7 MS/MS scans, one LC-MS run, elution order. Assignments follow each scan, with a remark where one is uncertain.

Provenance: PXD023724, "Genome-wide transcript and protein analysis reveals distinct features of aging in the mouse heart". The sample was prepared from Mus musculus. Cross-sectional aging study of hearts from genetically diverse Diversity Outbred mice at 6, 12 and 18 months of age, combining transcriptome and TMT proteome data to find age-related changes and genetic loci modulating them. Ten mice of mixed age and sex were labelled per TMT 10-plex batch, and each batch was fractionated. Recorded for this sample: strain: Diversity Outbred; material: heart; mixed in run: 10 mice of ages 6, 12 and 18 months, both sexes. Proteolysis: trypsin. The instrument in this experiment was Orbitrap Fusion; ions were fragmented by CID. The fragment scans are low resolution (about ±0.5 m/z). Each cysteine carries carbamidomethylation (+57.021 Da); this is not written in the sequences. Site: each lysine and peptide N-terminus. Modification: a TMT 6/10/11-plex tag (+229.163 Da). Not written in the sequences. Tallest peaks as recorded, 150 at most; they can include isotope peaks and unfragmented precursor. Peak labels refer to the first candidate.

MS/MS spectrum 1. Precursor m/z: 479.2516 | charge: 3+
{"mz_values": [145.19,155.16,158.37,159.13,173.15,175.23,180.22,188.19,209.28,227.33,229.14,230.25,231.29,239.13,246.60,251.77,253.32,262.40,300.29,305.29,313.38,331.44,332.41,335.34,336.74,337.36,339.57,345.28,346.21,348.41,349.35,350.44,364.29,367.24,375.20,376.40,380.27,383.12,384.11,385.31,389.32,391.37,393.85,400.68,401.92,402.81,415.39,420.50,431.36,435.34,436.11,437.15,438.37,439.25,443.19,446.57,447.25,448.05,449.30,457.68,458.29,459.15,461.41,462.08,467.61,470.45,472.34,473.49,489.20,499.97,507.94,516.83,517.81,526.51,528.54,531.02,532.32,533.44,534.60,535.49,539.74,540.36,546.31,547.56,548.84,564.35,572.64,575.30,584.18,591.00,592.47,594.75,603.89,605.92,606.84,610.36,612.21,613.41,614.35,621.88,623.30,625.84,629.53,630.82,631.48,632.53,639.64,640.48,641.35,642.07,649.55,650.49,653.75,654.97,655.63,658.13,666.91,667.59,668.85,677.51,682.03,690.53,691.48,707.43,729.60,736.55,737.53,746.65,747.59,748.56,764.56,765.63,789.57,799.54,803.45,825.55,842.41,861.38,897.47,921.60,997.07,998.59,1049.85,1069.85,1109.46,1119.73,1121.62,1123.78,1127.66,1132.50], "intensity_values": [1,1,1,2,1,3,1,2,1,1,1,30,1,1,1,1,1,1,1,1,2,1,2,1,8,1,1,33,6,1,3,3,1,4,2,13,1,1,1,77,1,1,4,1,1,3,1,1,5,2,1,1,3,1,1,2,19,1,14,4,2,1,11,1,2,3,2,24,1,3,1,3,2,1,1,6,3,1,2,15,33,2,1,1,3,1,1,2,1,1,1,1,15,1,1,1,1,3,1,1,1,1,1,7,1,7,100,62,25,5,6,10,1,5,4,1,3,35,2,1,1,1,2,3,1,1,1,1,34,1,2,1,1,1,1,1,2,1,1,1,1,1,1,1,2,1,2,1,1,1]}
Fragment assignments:
367.24 b1
376.40 y1
385.31 b5^2
393.85 y4-H2O^2
402.81 y4^2
431.36 y5^2
438.37 b2
439.25 b2 13C
449.30 b6^2
473.49 prec-H2O^3
499.97 y6^2
531.02 b7^2
535.49 y7^2
539.74 y2
632.53 b4
649.55 y3-H2O
650.49 y3-NH3
667.59 y3
Candidate: HAHGDQYK + a sodium ion in place of a proton (+21.982 Da) (site open)
Assignment confidence: 0.90

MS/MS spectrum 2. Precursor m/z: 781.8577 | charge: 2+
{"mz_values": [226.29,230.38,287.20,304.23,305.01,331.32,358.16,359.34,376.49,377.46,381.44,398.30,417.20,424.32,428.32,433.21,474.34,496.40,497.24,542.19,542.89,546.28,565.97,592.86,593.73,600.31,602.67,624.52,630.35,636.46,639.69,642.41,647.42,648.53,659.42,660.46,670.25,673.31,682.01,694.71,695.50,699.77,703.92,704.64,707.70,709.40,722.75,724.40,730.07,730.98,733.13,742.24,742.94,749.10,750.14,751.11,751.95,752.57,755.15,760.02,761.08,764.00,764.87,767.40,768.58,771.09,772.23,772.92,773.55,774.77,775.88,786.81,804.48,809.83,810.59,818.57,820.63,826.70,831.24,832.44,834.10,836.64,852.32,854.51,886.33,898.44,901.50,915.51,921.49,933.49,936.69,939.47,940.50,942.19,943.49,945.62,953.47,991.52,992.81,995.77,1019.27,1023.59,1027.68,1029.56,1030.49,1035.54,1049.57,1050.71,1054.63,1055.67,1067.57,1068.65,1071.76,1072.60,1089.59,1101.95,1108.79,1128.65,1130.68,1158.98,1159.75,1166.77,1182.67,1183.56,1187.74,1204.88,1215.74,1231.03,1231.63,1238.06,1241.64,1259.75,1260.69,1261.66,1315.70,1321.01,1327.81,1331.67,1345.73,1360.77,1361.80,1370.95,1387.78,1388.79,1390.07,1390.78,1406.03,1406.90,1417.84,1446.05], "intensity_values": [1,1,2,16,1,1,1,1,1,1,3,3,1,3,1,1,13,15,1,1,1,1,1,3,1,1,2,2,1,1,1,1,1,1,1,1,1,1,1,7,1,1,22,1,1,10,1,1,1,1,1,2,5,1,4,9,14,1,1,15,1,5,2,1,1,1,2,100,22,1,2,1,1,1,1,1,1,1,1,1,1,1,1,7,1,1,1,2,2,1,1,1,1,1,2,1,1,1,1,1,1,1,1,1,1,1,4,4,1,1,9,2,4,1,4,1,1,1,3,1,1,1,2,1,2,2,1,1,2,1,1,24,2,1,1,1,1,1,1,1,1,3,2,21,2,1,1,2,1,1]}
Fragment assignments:
304.23 y2
381.44 b1
496.40 b2
497.24 b2 13C
624.52 b3
709.40 y5
772.92 prec-H2O^2
854.51 b5
1049.57 y8-H2O
1067.57 y8
1068.65 y8 13C
1130.68 b7
1259.75 b8
1260.69 b8 13C
1388.79 b9
Candidate: EDQTEYLEER with a sodium ion in place of a proton (+21.982 Da); the site is not settled
Assignment confidence: 0.90

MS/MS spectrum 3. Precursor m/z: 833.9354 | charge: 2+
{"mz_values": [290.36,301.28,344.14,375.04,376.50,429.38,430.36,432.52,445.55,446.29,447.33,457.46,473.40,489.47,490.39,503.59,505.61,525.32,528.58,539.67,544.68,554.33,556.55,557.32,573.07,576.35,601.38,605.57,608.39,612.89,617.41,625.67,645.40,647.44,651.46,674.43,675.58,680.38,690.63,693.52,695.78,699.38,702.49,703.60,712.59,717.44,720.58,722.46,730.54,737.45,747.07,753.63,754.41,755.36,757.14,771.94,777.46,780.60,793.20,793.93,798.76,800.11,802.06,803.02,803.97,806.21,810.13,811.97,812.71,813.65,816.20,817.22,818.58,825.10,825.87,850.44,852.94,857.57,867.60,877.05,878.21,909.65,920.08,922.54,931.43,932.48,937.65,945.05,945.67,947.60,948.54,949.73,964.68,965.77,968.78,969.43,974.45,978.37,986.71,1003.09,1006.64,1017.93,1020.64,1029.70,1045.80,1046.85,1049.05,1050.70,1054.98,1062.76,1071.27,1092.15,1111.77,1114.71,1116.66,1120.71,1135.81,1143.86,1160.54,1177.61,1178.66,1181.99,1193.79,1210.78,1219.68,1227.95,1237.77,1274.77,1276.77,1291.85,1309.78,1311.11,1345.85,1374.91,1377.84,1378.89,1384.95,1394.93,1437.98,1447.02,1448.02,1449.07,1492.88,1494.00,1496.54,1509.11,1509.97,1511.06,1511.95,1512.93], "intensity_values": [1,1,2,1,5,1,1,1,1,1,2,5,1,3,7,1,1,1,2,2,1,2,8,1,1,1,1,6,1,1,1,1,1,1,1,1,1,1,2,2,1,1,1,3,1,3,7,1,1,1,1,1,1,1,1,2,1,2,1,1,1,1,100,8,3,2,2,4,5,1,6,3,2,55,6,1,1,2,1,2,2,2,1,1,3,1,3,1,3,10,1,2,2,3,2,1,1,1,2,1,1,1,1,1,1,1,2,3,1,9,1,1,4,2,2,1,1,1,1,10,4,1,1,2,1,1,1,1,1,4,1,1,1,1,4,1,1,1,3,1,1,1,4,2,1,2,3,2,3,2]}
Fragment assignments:
376.50 y1
457.46 b2
490.39 y2
539.67 b3-NH3
556.55 b3
605.57 y3
703.60 b4
720.58 y4
818.58 y5-NH3
825.10 prec-H2O^2
947.60 b6 or y6-NH3
964.68 y6
1062.76 b7
1111.77 y7
1177.61 b8
1178.66 b8 13C
1210.78 y8
1291.85 b9
Candidate: NLVFEDN(deam)DNK
Assignment confidence: 0.98

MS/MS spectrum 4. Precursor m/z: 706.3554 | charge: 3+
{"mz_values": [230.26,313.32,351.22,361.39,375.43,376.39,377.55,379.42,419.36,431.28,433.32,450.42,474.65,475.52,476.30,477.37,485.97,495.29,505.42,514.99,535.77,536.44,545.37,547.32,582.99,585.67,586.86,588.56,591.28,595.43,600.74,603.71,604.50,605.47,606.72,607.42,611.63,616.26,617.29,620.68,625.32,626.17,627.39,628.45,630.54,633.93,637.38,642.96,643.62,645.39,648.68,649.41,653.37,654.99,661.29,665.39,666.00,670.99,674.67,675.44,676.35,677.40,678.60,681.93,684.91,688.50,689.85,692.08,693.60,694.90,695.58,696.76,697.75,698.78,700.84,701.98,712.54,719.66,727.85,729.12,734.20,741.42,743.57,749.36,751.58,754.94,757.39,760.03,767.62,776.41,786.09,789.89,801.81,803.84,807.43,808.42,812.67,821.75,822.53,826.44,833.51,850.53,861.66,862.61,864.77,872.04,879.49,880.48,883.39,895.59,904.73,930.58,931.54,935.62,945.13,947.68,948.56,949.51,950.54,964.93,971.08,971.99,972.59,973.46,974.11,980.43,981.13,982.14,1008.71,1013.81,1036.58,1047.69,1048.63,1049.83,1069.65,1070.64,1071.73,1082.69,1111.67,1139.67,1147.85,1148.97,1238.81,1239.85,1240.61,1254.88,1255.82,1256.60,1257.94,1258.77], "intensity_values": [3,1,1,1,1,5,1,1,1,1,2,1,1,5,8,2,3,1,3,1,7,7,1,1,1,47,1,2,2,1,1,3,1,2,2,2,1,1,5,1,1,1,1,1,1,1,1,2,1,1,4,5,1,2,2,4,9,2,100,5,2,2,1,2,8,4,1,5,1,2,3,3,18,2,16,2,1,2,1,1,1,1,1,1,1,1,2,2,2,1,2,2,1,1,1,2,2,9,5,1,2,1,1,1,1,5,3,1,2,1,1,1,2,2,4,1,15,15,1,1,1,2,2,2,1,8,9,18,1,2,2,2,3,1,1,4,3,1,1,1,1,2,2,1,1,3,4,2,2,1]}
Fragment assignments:
376.39 y1
377.55 y1 13C
475.52 y2
476.30 b2
477.37 b2 13C
585.67 y8^2
642.96 y9^2
700.84 prec-H2O^3
821.75 y13^2
948.56 b7
1070.64 y7
1071.73 y7 13C
Candidate: MDATANDVPSPYEVK plus a sodium ion in place of a proton (+21.982 Da), site not determined
Assignment confidence: 0.90

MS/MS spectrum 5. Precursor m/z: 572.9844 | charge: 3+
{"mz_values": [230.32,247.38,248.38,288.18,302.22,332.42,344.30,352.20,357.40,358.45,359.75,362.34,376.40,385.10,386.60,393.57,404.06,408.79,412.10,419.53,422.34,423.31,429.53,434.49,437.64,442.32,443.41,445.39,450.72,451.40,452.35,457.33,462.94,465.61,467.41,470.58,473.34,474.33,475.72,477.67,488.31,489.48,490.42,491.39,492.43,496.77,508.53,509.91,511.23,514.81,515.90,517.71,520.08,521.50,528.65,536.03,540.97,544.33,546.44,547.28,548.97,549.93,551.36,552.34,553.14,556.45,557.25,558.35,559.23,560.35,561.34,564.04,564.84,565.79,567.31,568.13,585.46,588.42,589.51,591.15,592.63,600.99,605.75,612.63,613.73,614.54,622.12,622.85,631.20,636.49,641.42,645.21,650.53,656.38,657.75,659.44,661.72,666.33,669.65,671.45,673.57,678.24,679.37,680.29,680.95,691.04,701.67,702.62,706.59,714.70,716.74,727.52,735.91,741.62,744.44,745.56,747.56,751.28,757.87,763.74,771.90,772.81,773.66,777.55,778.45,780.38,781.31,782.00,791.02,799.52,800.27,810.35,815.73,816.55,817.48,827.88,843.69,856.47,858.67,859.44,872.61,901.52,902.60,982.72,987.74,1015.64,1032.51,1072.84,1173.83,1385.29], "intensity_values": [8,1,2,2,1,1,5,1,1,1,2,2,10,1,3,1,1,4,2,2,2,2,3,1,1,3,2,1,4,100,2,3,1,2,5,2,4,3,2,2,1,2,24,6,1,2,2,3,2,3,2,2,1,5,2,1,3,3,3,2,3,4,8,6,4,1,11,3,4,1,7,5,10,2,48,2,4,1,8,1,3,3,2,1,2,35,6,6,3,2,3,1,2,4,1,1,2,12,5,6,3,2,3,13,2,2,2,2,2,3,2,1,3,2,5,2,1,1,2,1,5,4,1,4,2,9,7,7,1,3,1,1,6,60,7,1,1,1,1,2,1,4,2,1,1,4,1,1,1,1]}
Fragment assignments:
376.40 y1
408.79 b5^2
451.40 y5^2
457.33 b2
490.42 y2
491.39 y2 13C
567.31 prec-H2O^3
614.54 b8^2
641.42 y3
666.33 y9^2
671.45 b9^2
816.55 b5
817.48 b5 13C
901.52 y5
902.60 y5 13C
Candidate: RAPFDLFENK + a sodium ion in place of a proton (+21.982 Da) (site open)
Assignment confidence: 0.90

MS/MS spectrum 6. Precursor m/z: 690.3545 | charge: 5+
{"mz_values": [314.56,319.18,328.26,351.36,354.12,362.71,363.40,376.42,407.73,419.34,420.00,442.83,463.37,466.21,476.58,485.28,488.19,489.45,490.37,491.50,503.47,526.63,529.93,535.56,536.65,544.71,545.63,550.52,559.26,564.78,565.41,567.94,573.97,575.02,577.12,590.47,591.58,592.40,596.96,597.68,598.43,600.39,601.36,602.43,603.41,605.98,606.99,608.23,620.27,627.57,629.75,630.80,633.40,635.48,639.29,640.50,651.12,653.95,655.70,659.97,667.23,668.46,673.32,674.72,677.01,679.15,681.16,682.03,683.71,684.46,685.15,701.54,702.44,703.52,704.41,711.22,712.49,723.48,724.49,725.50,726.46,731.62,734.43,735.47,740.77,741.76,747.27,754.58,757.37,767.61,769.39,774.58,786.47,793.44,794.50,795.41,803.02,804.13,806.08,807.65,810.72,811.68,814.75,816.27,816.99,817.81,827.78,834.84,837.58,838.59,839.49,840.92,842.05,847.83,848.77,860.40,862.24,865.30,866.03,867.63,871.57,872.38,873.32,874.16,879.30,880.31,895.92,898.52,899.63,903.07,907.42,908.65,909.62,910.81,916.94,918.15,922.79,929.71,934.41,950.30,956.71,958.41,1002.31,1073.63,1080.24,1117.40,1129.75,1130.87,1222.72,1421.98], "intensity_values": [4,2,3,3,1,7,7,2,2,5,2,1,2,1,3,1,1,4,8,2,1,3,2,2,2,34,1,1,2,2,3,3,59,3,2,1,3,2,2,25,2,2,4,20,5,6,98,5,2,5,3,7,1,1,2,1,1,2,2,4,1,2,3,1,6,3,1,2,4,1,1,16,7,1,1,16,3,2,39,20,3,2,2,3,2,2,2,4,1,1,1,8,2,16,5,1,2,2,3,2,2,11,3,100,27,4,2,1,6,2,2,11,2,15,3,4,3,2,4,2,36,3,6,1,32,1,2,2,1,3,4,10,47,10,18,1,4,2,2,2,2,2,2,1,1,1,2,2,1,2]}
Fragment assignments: none
Candidate: unknown

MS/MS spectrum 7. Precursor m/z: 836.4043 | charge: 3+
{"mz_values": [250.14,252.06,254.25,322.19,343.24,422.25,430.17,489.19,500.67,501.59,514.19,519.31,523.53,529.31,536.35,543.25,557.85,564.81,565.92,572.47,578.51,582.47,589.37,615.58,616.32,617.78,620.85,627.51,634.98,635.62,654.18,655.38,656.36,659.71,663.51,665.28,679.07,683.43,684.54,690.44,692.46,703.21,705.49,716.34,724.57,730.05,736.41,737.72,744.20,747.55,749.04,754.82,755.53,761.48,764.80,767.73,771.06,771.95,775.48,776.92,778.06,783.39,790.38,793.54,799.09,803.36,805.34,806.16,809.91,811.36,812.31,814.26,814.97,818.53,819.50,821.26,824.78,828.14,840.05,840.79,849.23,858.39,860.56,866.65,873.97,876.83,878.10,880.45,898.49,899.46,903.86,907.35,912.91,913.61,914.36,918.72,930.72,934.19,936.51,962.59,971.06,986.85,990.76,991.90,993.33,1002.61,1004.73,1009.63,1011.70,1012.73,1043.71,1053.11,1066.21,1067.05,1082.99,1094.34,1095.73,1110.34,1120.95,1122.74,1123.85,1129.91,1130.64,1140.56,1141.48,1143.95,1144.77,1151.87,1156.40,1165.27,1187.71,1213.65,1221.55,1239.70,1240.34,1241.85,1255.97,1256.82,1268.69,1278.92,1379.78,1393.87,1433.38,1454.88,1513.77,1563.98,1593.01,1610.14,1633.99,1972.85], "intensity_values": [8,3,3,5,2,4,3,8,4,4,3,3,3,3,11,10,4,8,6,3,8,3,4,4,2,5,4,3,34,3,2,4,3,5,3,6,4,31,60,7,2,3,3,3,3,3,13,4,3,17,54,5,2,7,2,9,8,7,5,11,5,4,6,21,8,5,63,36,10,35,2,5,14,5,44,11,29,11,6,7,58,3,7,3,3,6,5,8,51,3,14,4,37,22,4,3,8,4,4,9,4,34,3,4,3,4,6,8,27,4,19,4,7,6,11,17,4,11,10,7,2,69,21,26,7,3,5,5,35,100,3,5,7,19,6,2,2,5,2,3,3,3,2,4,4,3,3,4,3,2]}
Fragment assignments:
250.14 y2
422.25 y4
519.31 y5-NH3
536.35 y5
543.25 b8^2
634.98 b10^2
683.43 y6
684.54 b11^2
690.44 b4
736.41 y7-H2O
749.04 b12^2
805.34 b13^2
811.36 y8
812.31 y8 13C
849.23 b14^2
880.45 y9-H2O
898.49 y9
899.46 y9 13C
912.91 b16^2
986.85 b17^2
1011.70 y10
1012.73 y10 13C
1043.71 b18^2
1066.21 y21^2
1094.34 b19^2
1120.95 b20-H2O^2
1129.91 b20^2
1140.56 y11
1141.48 y11 13C
1156.40 b21-H2O^2
1165.27 b21^2
1239.70 y12
1610.14 b13
Candidate: FEALAAHDALVELSGAM(ox)NTAAC
Assignment confidence: 0.99